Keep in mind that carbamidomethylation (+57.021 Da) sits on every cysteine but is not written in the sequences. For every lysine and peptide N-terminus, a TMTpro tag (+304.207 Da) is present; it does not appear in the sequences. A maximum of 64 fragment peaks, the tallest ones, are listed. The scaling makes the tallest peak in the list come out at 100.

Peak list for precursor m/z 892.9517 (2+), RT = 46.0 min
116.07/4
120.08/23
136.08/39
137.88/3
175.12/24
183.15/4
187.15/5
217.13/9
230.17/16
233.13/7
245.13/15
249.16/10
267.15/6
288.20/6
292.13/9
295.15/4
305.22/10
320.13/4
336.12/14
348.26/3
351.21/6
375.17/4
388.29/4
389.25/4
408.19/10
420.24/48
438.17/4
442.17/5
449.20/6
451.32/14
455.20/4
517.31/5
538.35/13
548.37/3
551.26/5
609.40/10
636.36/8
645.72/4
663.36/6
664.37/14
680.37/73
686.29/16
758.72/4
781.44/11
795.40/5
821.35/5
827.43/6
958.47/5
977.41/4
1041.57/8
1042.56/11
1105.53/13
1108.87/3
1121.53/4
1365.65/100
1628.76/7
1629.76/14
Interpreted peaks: {"immonium F": 120.08, "immonium Y": 136.08, "y1+": 175.12, "int(PF-CO)": 217.13, "int(PF)": 245.13, "y2+": 288.20, "int(YQ)": 292.13, "cleaved tag": 305.22, "y3+": 389.25, "int(PFY)": 408.19, "b1+": 420.24, "int(YYD)": 442.17, "y4+": 517.31, "y5-NH3+": 663.36, "b3+": 664.37, "y5+": 680.37, "int(PFYYD)": 686.29, "y6+": 795.40, "b4+": 827.43, "y7+": 958.47, "b6+": 1105.53, "y8+": 1121.53, "y10+": 1365.65}
Candidates, best first:
- DPFYYDYQTLR (0.99)
PTMs: only the fixed ones; Elemental formula: C78[13C]7H118N16[15N]2O24; Precursor mass error: +8.2 ppm; Backbone bonds with an ion: 9 of 10; Protein's organism: Mus musculus

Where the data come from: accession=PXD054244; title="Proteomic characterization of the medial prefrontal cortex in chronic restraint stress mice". The sample was taken from Mus musculus. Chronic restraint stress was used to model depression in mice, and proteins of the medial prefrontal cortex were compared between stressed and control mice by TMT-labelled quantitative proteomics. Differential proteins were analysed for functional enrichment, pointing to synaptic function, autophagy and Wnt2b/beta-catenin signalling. The enzyme used for digestion was trypsin. Measured on Orbitrap Fusion Lumos.